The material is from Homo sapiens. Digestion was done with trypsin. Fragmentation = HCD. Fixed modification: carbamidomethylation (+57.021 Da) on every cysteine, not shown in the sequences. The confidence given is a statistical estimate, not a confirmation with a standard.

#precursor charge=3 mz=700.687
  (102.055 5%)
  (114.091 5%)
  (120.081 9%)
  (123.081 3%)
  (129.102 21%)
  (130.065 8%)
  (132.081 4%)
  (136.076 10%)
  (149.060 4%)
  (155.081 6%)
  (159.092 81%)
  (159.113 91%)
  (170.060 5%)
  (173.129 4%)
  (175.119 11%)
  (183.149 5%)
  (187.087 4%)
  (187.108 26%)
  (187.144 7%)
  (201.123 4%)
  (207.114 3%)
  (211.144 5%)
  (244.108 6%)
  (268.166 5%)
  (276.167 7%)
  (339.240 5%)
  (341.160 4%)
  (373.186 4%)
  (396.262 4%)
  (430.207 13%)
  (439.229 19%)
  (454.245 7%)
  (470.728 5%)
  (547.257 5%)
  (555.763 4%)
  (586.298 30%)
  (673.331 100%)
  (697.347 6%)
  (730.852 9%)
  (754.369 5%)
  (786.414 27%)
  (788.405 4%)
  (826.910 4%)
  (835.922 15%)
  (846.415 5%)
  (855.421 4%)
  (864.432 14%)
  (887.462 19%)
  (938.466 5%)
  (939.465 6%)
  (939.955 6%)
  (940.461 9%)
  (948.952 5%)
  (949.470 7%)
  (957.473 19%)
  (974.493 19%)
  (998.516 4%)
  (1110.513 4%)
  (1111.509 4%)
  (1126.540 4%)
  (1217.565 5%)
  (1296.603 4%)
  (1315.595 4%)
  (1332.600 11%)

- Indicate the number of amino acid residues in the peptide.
  Residue count: 18.

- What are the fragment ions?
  {"y1 +R": 175.12, "y2 +T": 276.17, "y3 +Y": 439.23, "y4 +F": 586.30, "y5 +S": 673.33, "y6 +I": 786.41, "y7 +T": 887.46, "y8 +S": 974.49, "y11 +DNE": 1332.60, "y12++ +K": 730.85, "y14++ +PL": 835.92, "y15++ +G": 864.43, "y16++ +W": 957.47, "b2 +SV": 187.11, "b3 +W": 373.19, "b4 +G": 430.21, "y14-H2O++": 826.91, "y15-H2O++": 855.42, "y16-NH3++": 948.95, "a2": 159.11, "GP internal": 155.08, "IS-CO internal": 173.13, "PL-CO internal": 183.15, "IS internal": 201.12, "PL internal": 211.14, "WG internal": 244.11, "GPL internal": 268.17, "PLK internal": 339.24, "WGP internal": 341.16, "GPLK internal": 396.26, "WGPL internal": 454.25, "PLKDNE internal": 697.35, "imm. E": 102.06, "imm. F": 120.08, "imm. Y": 136.08, "imm. W": 159.09}

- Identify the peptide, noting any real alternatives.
  SVWGPLKDNESTISFYTR
Est. probability: 99%

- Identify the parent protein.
  Mitogen-activated protein kinase kinase kinase 6 (MAP3K6, O95382), residues 736 to 753.

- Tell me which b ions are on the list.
  b2, b3 and b4.